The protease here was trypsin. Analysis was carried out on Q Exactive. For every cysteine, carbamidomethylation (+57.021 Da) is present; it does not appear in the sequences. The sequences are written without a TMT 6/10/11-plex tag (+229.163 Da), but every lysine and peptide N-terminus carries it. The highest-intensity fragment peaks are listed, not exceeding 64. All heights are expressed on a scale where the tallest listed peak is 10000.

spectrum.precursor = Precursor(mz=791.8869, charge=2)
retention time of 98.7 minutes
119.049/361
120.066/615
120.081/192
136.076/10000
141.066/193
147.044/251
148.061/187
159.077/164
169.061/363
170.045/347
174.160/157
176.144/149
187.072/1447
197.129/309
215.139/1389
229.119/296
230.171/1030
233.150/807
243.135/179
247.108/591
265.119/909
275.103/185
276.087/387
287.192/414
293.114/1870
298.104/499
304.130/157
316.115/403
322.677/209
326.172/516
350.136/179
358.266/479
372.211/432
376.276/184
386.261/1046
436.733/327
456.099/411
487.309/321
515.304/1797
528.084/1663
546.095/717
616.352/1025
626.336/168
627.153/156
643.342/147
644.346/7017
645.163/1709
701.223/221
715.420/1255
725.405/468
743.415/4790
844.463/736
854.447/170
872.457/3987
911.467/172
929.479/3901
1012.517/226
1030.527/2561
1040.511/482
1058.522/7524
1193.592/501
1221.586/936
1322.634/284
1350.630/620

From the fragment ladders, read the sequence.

The precursor ion at m/z 791.8869 carries charge 2+, so its neutral mass is 1581.759 Da.

b ions read from the N-terminal end; the starting point is a proton (1.007):
b1 287.192: +286.185 = G with the terminal +229.16
b2 386.261: +99.069 = V
b3 515.304: +129.043 = E
b4 644.346: +129.042 = E
b5 743.415: +99.069 = V
b6 872.457: +129.042 = E
b7 929.479: +57.022 = G
b8 1058.522: +129.043 = E
b9 1221.586: +163.064 = Y
b10 1350.630: +129.044 = E
Last b ion to whole peptide (MH+, less water): 214.13 = a gap that could be L/I + T

Putting the steps together: GVEEVEGEYE<gap 214.13>. This is not a full sequence.

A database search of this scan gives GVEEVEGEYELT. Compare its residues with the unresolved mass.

214.13: LT, 214.132 by calculation
Its calculated mass is 1581.761 Da, and the precursor gives 1581.759.

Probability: 99%
Fragment assignments:
ion	m/z
y1	120.07
Y immonium	136.08
internal EG-CO	159.08
internal EG-H2O	169.06
internal EG	187.07
y2-H2O	215.14
internal VE	229.12
cleaved tag	230.17
y2	233.15
internal EL	243.14
internal EY-CO	265.12
internal EY-H2O	275.10
b1	287.19
internal EY	293.11
internal EGE-H2O	298.10
internal EGE	316.12
internal GEY	350.14
a2	358.27
b2	386.26
a3	487.31
b3	515.30
a4	616.35
b4-H2O	626.34
b4	644.35
a5	715.42
b5-H2O	725.41
b5	743.42
a6	844.46
b6-H2O	854.45
b6	872.46
b7-H2O	911.47
b7	929.48
a8	1030.53
b8-H2O	1040.51
b8	1058.52
a9	1193.59
b9	1221.59
a10	1322.63
b10	1350.63